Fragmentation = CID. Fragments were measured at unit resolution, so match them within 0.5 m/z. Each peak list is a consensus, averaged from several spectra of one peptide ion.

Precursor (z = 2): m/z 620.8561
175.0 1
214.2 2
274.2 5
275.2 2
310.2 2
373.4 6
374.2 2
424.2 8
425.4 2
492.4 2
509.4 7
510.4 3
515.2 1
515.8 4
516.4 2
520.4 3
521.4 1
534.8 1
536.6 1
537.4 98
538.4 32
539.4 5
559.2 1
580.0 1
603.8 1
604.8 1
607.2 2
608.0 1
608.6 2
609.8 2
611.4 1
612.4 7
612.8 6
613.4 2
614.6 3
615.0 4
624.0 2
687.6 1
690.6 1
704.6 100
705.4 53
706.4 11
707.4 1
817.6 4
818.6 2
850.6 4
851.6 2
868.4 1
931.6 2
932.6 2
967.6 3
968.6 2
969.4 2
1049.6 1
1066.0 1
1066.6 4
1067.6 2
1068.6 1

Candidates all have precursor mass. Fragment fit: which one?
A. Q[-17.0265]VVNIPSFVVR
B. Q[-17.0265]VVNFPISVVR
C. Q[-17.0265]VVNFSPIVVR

Answer: A

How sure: near certain
Labelled peaks: y2 274.2, y3 373.4, y4 520.4, y6 704.6, y7 817.6, y8 931.6, y9++ 515.8, b3 310.2, b4 424.2, b5 537.4, b9 967.6, b10 1066.6, b8-H2O 850.6, a5 509.4, y3 iso1 374.2, b4 iso1 425.4, y4 iso1 521.4, b5 iso1 538.4, y6 iso1 705.4, y7 iso1 818.6, b8-H2O iso1 851.6, b9 iso1 968.6, b10 iso1 1067.6